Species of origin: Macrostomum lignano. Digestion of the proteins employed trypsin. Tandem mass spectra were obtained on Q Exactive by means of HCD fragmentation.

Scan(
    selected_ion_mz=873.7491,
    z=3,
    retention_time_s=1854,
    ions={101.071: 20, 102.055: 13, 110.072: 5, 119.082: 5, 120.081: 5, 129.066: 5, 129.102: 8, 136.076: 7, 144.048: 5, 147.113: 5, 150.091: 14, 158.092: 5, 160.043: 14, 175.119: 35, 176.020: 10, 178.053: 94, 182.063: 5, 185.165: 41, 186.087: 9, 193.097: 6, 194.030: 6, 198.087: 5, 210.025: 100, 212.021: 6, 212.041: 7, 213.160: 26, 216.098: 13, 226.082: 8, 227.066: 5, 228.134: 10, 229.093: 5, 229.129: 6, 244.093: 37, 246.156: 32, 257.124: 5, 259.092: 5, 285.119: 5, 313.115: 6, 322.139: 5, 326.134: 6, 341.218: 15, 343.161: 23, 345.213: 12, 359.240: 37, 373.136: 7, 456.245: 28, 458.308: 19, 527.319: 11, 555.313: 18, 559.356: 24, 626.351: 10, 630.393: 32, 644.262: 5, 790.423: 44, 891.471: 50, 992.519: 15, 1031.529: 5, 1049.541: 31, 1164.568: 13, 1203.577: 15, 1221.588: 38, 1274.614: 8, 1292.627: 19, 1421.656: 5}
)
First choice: LVQDVANNTNEEAGDGTTC(cam)ATVLAR
Estimated probability: 99%
Molecular formula: C105H175N33O43S
Error: +0.5 ppm
Matched intensity: 67%
Backbone bonds with an ion: 19 of 24
Measured neutral mass: 2618.225 Da
Stretches of unproven order: L1-V2, N7-E11
What each peak is: y(1) 175.119 | y(2) 246.156 | y(3) 359.240 | y(4) 458.308 | y(5) 559.356 | y(6) 630.393 | y(7) 790.423 | y(8) 891.471 | y(9) 992.519 | y(10) 1049.541 | y(11) 1164.568 | y(12) 1221.588 | y(13) 1292.627 | y(14) 1421.656 | b(2) 213.160 | b(3) 341.218 | b(4) 456.245 | b(5) 555.313 | b(6) 626.351 | y(1)-NH3 158.092 | y(2)-NH3 229.129 | y(10)-H2O 1031.529 | y(12)-H2O 1203.577 | y(13)-H2O 1274.614 | a(2) 185.165 | a(5) 527.319 | int. AG 129.066 | int. AN 186.087 | int. NT-H2O 198.087 | int. NT 216.098 | int. VQ 228.134 | int. NN 229.093 | int. QD 244.093 | int. EE 259.092 | int. VQD 343.161 | int. NEE 373.136 | Imm-Q 101.071 | Imm-E 102.055